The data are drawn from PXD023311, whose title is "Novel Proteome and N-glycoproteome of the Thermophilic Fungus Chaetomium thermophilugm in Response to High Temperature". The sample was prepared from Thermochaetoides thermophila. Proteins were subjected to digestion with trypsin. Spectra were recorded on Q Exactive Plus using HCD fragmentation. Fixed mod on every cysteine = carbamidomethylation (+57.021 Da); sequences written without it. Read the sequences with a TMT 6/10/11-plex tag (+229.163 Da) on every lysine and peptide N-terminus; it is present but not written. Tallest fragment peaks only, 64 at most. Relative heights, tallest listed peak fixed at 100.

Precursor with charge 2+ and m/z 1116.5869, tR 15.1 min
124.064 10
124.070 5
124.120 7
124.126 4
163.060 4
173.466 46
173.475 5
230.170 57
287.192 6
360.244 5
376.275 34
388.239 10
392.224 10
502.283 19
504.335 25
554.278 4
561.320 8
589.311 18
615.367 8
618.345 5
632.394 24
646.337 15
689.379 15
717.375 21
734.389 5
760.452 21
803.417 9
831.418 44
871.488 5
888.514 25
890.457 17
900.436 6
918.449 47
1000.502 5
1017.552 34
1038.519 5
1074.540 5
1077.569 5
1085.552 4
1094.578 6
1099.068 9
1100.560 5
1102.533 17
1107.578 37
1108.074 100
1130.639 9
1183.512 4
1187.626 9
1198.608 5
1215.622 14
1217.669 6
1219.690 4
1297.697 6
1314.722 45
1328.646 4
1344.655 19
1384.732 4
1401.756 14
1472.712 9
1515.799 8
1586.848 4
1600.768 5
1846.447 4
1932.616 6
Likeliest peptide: GTNSGANSPSIEQQQQK
P(correct): 99%
Competing matches: none found
Molecular formula: C86[13C]8H156N26[15N]2O34 | Theoretical neutral mass: 2231.1548 Da | Error: +2.0 ppm | Bond coverage: 16 of 16 | From protein: Uncharacterized protein (CTHT_0057500, G0SCJ9) | Organism: Chaetomium thermophilum | Residues whose order the peaks leave open: none
Fragment ions: 1108.074 -> precursor-NH3 2+, 230.170 -> whole tag, 918.449 -> b8, 1314.722 -> y9, 831.418 -> b7, 1107.578 -> precursor-H2O 2+, 376.275 -> y1, 1017.552 -> y6, 504.335 -> y2, 888.514 -> y5, 632.394 -> y3, 717.375 -> b6, 760.452 -> y4, 1344.655 -> b12, 502.283 -> b3, 589.311 -> b4, 890.457 -> a8, 1102.533 -> b10, 646.337 -> b5, 689.379 -> a6, 1215.622 -> b11, 1401.756 -> y10, 388.239 -> b2, 1472.712 -> b13, 1130.639 -> y7, 803.417 -> a7, 1187.626 -> a11, 1515.799 -> y11, 615.367 -> y3-NH3, 561.320 -> a4, 1217.669 -> y8, 900.436 -> b8-H2O, 287.192 -> b1, 1297.697 -> y9-NH3, 871.488 -> y5-NH3, 1074.540 -> a10, 360.244 -> a2, 1600.768 -> b14, 618.345 -> a5, 1586.848 -> y12, 1384.732 -> y10-NH3